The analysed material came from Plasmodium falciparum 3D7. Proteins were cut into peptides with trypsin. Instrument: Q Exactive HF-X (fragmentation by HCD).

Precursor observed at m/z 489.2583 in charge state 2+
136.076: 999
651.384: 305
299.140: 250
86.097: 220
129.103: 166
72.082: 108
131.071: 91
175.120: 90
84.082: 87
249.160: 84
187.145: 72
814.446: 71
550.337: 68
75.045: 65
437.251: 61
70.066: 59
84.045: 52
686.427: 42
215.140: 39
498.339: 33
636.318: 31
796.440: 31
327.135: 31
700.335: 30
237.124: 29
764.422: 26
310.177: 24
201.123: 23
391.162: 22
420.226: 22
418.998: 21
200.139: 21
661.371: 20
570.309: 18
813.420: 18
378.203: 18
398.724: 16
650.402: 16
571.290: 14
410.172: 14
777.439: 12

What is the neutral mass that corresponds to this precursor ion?
The neutral mass is 976.502 Da, from (m/z − 1.00728) × 2.

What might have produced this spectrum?
YYTLYVR
Estimated probability: 99%

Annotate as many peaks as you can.
immonium Y 136.08, y5 651.38, a2 299.14, immonium L/I 86.10, immonium V 72.08, y1 175.12, internal TL-CO 187.15, y6 814.45, y4 550.34, y3 437.25, internal TL 215.14, y6-H2O 796.44, b2 327.14, y3-NH3 420.23, internal YTL 378.20, y6-H2O++ 398.72, b3-H2O 410.17

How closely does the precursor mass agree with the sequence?
The deviation from the calculated m/z of 489.2582 is +0.2 ppm.